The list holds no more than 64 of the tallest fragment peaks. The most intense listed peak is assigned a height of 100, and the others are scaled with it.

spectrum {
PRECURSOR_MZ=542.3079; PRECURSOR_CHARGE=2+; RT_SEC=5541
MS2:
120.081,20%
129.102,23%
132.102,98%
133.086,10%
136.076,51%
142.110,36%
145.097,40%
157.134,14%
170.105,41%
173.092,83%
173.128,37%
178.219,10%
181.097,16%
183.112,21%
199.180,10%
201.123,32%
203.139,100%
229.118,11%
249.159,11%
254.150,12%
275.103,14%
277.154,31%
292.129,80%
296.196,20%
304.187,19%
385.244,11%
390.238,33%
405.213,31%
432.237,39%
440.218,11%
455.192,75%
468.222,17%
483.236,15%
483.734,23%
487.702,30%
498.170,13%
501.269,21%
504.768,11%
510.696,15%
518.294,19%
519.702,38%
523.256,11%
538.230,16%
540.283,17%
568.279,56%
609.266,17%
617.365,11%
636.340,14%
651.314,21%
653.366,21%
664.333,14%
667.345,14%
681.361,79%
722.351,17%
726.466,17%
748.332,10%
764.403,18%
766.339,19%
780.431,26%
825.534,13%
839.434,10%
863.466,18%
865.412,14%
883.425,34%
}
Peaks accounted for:
* 132.102 = y1
* 136.076 = immonium Y
* 203.139 = y2
* 275.103 = b2-NH3
* 292.129 = b2
* 304.187 = y3
* 385.244 = y4-H2O
* 390.238 = YLL internal
* 405.213 = QYL internal
* 455.192 = b3
* 518.294 = QYLL internal
* 540.283 = a4
* 568.279 = b4
* 653.366 = a5
* 664.333 = b5-NH3
* 681.361 = b5
* 780.431 = b6
* 863.466 = b7-H2O
Top hit: YQYLLVTAL
Confidence: confident
PTMs: none
Elemental formula: C53H82N10O14
Monoisotopic mass: 1082.6012 Da
Error: +0.0 ppm
Bonds covered: 7 of 8
Protein: Serine palmitoyltransferase small subunit A (SPTSSA, Q969W0)
Residues: 18-26
Organism: Homo sapiens
Observed mass: 1082.601 Da

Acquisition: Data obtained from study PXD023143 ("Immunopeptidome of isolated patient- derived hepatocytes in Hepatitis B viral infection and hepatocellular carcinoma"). The sample was taken from Homo sapiens. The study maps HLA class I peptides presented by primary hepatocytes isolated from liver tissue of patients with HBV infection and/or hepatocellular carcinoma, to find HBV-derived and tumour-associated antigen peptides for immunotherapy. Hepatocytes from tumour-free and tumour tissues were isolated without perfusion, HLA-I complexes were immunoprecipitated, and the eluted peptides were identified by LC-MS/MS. Experimental condition: extract: HLA-I bound peptides (immunoprecipitation). The peptides under study were measured in the absence of a protease digestion step. The measurements used Orbitrap Fusion Lumos as the mass spectrometer and HCD for fragmentation.